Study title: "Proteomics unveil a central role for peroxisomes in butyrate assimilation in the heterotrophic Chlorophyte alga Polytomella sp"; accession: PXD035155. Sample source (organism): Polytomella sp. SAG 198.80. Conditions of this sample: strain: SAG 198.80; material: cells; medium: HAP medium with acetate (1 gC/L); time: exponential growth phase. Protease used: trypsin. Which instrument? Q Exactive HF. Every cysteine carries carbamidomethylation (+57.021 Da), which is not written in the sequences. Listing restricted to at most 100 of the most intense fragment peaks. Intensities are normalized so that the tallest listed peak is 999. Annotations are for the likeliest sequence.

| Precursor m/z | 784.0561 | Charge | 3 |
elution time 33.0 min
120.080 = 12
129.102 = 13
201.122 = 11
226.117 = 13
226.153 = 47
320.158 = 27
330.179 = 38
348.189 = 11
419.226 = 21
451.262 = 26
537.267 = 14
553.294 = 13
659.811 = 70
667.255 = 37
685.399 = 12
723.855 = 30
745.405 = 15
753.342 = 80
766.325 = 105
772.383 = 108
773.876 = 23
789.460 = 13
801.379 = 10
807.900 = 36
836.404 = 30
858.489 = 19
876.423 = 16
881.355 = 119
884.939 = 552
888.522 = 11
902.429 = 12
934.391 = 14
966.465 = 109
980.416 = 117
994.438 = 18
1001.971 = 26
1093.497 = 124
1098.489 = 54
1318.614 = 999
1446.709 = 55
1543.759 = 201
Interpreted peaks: 667.255 is y5 | 766.325 is y6 | 881.355 is y7 | 980.416 is y8 | 1093.497 is y9 | 1318.614 is y11 | 659.811 is y11(2+) | 1446.709 is y12 | 723.855 is y12(2+) | 1543.759 is y13 | 772.383 is y13(2+) | 807.900 is y14(2+) | 836.404 is y15(2+) | 884.939 is y16(2+) | 966.465 is y17(2+) | 201.122 is b2 | 348.189 is b3 | 419.226 is b4 | 876.423 is y16-17(2+) | 330.179 is b3-18 | 226.117 is int. PQ | 226.153 is int. PK | 320.158 is int. TFA | 451.262 is int. PKPQ | 553.294 is int. PQLVD | 120.080 is imm(F)
Best match: VTFAYPGAPKPQLVDVTCACR [99%]
PTMs: only the fixed ones | Elemental formula: C104H164N28O30S2 | Error: -6.2 ppm | Order not fixed by the main ion series: V1-T2, P11-Q12, T17-R21